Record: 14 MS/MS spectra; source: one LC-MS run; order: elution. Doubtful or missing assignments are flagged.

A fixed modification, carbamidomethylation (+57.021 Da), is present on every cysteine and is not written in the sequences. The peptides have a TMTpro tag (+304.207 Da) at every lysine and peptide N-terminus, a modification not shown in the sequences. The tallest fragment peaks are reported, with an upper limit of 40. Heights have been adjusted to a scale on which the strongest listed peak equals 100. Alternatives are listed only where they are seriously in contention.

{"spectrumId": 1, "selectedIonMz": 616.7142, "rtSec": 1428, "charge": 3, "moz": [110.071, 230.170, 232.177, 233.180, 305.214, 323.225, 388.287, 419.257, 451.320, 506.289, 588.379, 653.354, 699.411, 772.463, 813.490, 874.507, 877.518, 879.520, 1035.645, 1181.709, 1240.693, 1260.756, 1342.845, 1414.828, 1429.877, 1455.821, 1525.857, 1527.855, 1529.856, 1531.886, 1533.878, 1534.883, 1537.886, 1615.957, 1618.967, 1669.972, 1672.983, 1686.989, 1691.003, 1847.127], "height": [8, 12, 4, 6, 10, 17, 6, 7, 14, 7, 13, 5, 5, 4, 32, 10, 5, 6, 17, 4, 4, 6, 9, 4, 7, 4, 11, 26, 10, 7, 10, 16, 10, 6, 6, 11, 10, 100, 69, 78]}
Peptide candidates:
1. NSPKPQHK [0.98]
Formula: C64[13C]21H141N17[15N]6O21 | Calculated mass: 1847.1199 Da | Explained intensity: 23% | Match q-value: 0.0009 | Taxon: Rattus norvegicus | Cleavage: one end was not made by the enzyme
Peaks accounted for: imm(H) = 110.071, intact tag = 305.214, b1 = 419.257, y1 = 451.320, b2 = 506.289, y2 = 588.379, b7++ = 699.411, y4 = 813.490, b4 = 1035.645, b6 = 1260.756, y6 = 1342.845, y7 = 1429.877

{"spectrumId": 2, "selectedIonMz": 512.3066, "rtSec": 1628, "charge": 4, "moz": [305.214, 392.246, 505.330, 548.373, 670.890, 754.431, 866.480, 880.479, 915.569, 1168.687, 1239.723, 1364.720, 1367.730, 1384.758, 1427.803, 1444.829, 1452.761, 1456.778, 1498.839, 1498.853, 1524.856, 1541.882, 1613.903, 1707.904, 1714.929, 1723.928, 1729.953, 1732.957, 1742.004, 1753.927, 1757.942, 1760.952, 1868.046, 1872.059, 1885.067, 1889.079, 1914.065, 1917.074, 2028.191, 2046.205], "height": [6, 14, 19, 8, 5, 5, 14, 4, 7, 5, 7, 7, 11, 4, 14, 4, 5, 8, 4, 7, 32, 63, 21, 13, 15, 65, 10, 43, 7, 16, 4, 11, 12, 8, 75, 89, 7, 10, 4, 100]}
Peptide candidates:
1. SIPSTANRPNRPK [0.80]
2. another sequence or form [0.20]
Peaks accounted for: intact tag = 305.214, b1 = 392.246, b2 = 505.330, y2 = 548.373, y9-NH3++ = 670.890, y5 = 915.569, y7-NH3 = 1168.687, y8-NH3 = 1239.723, y10-NH3 = 1427.803, y10 = 1444.829, b11 = 1498.839, y11-NH3 = 1524.856, y11 = 1541.882, parent = 2046.205

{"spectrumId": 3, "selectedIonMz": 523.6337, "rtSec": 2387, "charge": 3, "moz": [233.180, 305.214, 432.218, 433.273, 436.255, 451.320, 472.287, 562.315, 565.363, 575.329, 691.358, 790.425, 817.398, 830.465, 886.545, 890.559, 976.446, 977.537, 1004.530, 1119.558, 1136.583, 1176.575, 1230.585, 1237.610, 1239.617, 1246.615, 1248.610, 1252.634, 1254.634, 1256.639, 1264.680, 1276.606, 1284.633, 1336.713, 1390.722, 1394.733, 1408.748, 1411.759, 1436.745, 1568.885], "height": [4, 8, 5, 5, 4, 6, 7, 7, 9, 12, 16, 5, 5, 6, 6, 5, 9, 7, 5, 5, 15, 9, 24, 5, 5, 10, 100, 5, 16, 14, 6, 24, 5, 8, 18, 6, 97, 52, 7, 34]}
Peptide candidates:
1. MRPWENK [0.75]
2. another sequence or form [0.25]
Peaks accounted for: intact tag = 305.214, b1 = 436.255, y1 = 451.320, y2 = 565.363, b2-NH3 = 575.329, y5 = 977.537, b5 = 1004.530, parent = 1568.885

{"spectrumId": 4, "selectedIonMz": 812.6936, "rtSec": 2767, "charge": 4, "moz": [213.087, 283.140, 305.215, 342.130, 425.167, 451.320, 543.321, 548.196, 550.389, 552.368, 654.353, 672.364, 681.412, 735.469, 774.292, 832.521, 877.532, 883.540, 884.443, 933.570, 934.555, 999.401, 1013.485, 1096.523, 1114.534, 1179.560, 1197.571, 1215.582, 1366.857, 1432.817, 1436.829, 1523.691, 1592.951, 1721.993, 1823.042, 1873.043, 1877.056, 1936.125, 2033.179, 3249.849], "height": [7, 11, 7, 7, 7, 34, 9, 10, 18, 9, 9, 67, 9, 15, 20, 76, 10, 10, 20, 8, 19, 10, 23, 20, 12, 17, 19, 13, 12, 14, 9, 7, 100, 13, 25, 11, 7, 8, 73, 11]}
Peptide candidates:
1. HTEPN[Deamidated]ETTPLTEPEKGPVETK [0.98]
Formula: C124[13C]21H234N28[15N]6O48 | Calculated mass: 3246.7441 Da | Explained intensity: 67% | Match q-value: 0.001 | Taxon: Rattus norvegicus
Peaks accounted for: internal-PN[Deamidated] = 213.087, intact tag = 305.215, internal-EPN[Deamidated] = 342.130, y1 = 451.320, b2 = 543.321, y2 = 552.368, b3-H2O = 654.353, b3 = 672.364, y3 = 681.412, y5 = 877.532, b5 = 884.443, y6 = 934.555, b6 = 1013.485, b7-H2O = 1096.523, b7 = 1114.534, b8-H2O = 1197.571, b8 = 1215.582, y7 = 1366.857, y9 = 1592.951, y10 = 1721.993, y11 = 1823.042, y12 = 1936.125, y13 = 2033.179

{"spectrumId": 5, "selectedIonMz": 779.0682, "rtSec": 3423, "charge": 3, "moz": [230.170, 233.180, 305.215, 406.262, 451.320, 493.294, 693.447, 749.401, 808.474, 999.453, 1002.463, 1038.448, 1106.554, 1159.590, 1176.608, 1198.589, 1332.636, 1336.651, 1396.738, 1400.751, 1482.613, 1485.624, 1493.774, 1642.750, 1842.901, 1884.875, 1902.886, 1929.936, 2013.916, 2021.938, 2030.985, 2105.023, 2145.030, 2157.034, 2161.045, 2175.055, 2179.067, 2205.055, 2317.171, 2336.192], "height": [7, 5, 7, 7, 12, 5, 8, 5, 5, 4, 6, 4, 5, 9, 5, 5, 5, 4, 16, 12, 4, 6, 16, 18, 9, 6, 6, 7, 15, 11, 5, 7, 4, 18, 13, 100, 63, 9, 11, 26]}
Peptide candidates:
1. TSPTEGLADNTNDLEK plus a sodium ion in place of a proton (+21.982 Da), site not determined [0.40]
2. another sequence or form [0.60]
Peaks accounted for: intact tag = 305.215, b1 = 406.262, y1 = 451.320, b2 = 493.294, y3 = 693.447, y4 = 808.474, b9 = 1198.589, b13 = 1642.750, y14 = 1842.901, b15 = 1884.875, y15 = 1929.936

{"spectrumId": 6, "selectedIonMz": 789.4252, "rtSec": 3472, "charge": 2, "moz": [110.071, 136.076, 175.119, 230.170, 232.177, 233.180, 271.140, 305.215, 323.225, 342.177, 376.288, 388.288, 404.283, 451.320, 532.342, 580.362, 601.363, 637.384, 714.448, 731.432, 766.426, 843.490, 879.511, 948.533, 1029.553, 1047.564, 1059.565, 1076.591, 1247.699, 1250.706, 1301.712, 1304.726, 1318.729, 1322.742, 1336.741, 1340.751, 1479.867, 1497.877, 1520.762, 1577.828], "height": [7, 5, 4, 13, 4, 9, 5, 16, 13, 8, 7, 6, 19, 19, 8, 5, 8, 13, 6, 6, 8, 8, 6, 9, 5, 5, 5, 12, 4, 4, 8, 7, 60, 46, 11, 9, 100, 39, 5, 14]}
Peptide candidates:
1. VQS[Phospho]LEGEK [0.99]
Formula: C53[13C]14H115N12[15N]4O24P | Calculated mass: 1576.8359 Da | Explained intensity: 27% | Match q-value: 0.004 | Taxon: Rattus norvegicus
Peaks accounted for: intact tag = 305.215, a1 = 376.288, b1 = 404.283, y1 = 451.320, b2 = 532.342, y2 = 580.362, b3-H3PO4 = 601.363, y3 = 637.384, b4-H3PO4 = 714.448, y4 = 766.426, b5-H3PO4 = 843.490, y5 = 879.511, y6-H3PO4 = 948.533, b7-H3PO4 = 1029.553, y7-H3PO4 = 1076.591

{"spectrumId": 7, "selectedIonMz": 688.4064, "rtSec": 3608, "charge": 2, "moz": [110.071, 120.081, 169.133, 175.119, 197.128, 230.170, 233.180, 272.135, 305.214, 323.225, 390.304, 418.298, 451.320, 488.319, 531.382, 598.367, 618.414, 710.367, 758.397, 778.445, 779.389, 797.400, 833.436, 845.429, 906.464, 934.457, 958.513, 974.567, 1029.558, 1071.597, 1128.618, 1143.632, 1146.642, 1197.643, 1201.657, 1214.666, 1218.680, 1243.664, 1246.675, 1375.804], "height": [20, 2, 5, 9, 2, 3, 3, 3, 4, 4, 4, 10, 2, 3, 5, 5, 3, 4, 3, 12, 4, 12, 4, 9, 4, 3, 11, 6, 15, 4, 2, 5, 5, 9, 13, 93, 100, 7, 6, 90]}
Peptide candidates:
1. LISCPVINR [0.99]
Formula: C54[13C]7H107N15[15N]2O16S | Calculated mass: 1374.7978 Da | Explained intensity: 34% | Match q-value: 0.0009 | Taxon: Rattus norvegicus | Cleavage: one end was not made by the enzyme
Peaks accounted for: y1 = 175.119, y2-NH3 = 272.135, intact tag = 305.214, a1 = 390.304, b1 = 418.298, b2 = 531.382, y5 = 598.367, b3 = 618.414, y6 = 758.397, b4 = 778.445, y7 = 845.429, y8 = 958.513, b6 = 974.567, parent = 1375.804

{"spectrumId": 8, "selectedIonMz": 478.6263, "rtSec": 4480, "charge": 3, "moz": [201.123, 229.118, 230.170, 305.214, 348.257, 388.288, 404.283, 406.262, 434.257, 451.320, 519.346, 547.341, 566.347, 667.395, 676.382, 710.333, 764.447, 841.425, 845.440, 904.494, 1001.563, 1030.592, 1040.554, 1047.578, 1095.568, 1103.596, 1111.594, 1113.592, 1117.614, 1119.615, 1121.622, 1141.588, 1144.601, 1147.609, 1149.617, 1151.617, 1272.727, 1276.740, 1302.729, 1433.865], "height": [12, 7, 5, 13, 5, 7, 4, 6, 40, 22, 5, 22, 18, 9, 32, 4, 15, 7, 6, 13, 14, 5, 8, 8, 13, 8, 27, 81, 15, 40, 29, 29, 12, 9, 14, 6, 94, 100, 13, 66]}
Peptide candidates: not identified

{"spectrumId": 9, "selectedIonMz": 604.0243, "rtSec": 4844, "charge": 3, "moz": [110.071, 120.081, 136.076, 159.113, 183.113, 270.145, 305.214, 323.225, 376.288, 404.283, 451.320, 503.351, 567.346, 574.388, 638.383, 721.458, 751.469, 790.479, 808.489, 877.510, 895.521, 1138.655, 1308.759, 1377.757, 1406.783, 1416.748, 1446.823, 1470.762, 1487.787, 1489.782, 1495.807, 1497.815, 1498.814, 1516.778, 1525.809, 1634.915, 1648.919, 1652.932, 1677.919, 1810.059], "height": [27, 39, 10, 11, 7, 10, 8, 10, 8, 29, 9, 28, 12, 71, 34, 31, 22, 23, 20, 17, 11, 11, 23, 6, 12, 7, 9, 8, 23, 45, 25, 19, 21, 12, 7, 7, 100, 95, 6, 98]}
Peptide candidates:
1. VVAFSSVTELK + a sodium ion in place of a proton (+21.982 Da) (site open) [0.90]
Taxon: Rattus norvegicus
Peaks accounted for: imm(F) = 120.081, intact tag = 305.214, a1 = 376.288, b1 = 404.283, y1 = 451.320, b2 = 503.351, b3 = 574.388, b4 = 721.458, b5-H2O = 790.479, b5 = 808.489, b6-H2O = 877.510, b6 = 895.521, y10 = 1406.783, parent = 1810.059

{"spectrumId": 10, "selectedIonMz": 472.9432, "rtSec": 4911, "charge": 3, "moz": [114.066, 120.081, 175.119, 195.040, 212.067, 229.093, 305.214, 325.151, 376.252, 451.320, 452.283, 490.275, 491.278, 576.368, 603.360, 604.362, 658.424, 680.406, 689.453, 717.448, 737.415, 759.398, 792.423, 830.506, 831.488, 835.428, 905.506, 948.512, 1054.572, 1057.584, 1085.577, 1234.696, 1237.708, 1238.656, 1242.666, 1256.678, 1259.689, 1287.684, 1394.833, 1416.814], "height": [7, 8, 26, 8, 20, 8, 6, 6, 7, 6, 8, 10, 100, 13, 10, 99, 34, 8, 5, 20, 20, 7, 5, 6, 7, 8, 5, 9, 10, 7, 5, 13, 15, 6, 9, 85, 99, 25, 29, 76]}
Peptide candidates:
1. FLGDVVLTAR and a sodium ion in place of a proton (+21.982 Da), position not fixed by the fragments [0.40]
2. another sequence or form [0.60]
Peaks accounted for: imm(F) = 120.081, y1 = 175.119, intact tag = 305.214, b1 = 452.283, y6 = 658.424, b4 = 759.398, y8-NH3 = 835.428, y9-NH3 = 948.512, parent = 1416.814

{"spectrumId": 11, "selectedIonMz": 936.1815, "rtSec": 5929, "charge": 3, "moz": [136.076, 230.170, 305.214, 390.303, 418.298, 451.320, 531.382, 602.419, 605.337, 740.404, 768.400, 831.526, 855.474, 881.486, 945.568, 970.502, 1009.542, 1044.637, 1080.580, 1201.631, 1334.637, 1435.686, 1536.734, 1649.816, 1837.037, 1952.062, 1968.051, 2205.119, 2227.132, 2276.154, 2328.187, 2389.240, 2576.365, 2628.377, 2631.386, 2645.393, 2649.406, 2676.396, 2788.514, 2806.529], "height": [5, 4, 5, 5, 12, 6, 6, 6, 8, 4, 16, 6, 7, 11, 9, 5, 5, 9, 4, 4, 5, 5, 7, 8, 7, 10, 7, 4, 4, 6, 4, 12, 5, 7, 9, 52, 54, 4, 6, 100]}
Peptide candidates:
1. ILATGANVILTTGGIDDMCLK + a sodium ion in place of a proton (+21.982 Da) (site open) [0.90]
Taxon: Rattus norvegicus
Peaks accounted for: intact tag = 305.214, a1 = 390.303, b1 = 418.298, y1 = 451.320, b2 = 531.382, b3 = 602.419, b6 = 831.526, y4 = 855.474, b7 = 945.568, y5 = 970.502, b8 = 1044.637, y9 = 1334.637, y10 = 1435.686, y11 = 1536.734, y12 = 1649.816, b16 = 1837.037, b17 = 1952.062, y18 = 2205.119, y19 = 2276.154, y20 = 2389.240, parent = 2806.529

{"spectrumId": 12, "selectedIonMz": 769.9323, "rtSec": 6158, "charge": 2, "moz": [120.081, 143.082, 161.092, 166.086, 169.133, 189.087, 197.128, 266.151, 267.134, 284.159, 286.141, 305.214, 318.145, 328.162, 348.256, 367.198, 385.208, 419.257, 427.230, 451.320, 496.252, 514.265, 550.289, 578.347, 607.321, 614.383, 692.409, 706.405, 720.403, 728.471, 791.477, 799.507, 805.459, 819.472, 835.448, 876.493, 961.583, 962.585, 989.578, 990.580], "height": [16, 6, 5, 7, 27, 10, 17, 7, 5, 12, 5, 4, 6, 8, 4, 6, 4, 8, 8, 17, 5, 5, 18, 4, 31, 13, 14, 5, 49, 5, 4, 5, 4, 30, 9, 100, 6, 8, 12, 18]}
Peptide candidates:
1. NMGLVGIPVSTF [0.95]
Formula: C64[13C]7H116N14[15N]2O19S | Calculated mass: 1537.8499 Da | Explained intensity: 70% | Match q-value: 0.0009 | Taxon: Rattus norvegicus | Cleavage: one end was not made by the enzyme
Peaks accounted for: imm(F) = 120.081, internal-ST-CO = 161.092, y1 = 166.086, internal-PV-CO = 169.133, internal-ST = 189.087, internal-PV = 197.128, internal-PVS-H2O = 266.151, y2 = 267.134, internal-PVS = 284.159, intact tag = 305.214, internal-PVST = 385.208, b1 = 419.257, b3 = 607.321, a4 = 692.409, b4 = 720.403, a5 = 791.477, b5 = 819.472, b6 = 876.493, a7 = 961.583, b7 = 989.578

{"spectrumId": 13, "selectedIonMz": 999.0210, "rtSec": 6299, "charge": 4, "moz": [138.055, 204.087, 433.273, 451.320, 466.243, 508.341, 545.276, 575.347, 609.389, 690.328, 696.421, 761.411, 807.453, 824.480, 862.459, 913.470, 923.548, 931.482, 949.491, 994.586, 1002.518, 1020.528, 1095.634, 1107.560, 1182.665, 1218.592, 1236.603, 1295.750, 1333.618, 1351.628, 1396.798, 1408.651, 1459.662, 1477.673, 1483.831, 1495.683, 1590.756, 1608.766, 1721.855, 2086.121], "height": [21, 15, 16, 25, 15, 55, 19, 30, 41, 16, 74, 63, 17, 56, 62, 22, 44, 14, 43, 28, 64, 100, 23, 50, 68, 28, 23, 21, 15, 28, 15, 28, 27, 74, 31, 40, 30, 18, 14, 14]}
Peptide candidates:
1. QAAGETSASEN[Deamidated]GSLLVSGPFGMLSTISTAVQSTGK [0.98]
Formula: C158[13C]14H284N40[15N]4O61S | Calculated mass: 3992.0545 Da | Explained intensity: 90% | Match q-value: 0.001 | Taxon: Rattus norvegicus
Peaks accounted for: b1 = 433.273, y1 = 451.320, y2 = 508.341, b3 = 575.347, y3 = 609.389, y4 = 696.421, b5 = 761.411, y5-NH3 = 807.453, y5 = 824.480, b6 = 862.459, y6 = 923.548, b7-H2O = 931.482, b7 = 949.491, y7 = 994.586, b8-H2O = 1002.518, b8 = 1020.528, y8 = 1095.634, b9 = 1107.560, y9 = 1182.665, b10-H2O = 1218.592, b10 = 1236.603, y10 = 1295.750, b11-H2O = 1333.618, b11 = 1351.628, y11 = 1396.798, b12 = 1408.651, b13-H2O = 1477.673, y12 = 1483.831, b13 = 1495.683, b14-H2O = 1590.756, b14 = 1608.766, b15 = 1721.855, y18 = 2086.121

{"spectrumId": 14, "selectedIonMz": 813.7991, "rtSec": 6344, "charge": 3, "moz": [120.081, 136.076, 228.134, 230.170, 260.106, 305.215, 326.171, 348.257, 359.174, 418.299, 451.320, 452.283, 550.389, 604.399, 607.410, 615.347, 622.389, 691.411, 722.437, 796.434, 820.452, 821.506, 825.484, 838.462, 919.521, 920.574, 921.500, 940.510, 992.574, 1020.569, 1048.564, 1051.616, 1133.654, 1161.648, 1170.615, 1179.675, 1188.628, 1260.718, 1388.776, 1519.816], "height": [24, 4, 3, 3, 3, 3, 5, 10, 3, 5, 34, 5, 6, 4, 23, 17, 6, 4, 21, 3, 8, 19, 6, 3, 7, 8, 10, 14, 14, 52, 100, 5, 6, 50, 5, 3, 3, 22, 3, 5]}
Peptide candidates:
1. LGFS[Dehydrated]EVELVQMVVDGVK [0.55]
2. LGFSE[Dehydrated]VELVQMVVDGVK [0.20]
3. LGFSEVE[Dehydrated]LVQMVVDGVK [0.10]
4. another sequence or form [0.15]
Peaks accounted for for the leading candidate: imm(F) = 120.081, internal-VQ = 228.134, internal-QM = 260.106, intact tag = 305.215, internal-VQM = 359.174, b1 = 418.299, y1 = 451.320, y2 = 550.389, y3 = 607.410, b3 = 622.389, b4 = 691.411, y4 = 722.437, b5 = 820.452, y5 = 821.506, b6 = 919.521, y6 = 920.574, a7 = 1020.569, b7 = 1048.564, y7 = 1051.616, a8 = 1133.654, b8 = 1161.648, y8 = 1179.675, b9 = 1260.718, b10 = 1388.776, b11 = 1519.816

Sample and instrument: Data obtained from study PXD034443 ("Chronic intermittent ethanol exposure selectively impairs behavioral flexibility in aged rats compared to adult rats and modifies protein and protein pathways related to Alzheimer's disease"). Derived from Rattus norvegicus. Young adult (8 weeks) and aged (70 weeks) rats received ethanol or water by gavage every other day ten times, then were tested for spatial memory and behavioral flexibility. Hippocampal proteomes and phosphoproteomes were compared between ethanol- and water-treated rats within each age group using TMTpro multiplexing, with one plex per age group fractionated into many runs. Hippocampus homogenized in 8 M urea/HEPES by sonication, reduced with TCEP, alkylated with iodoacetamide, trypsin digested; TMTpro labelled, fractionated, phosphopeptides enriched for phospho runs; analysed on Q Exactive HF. Conditions of this sample: material: hippocampus; time: aged (70 weeks old at start); tmt mix: ethanol gavage and water gavage rats; fraction: 14. The peptides result from digestion with trypsin. For these measurements the instrument was Q Exactive HF.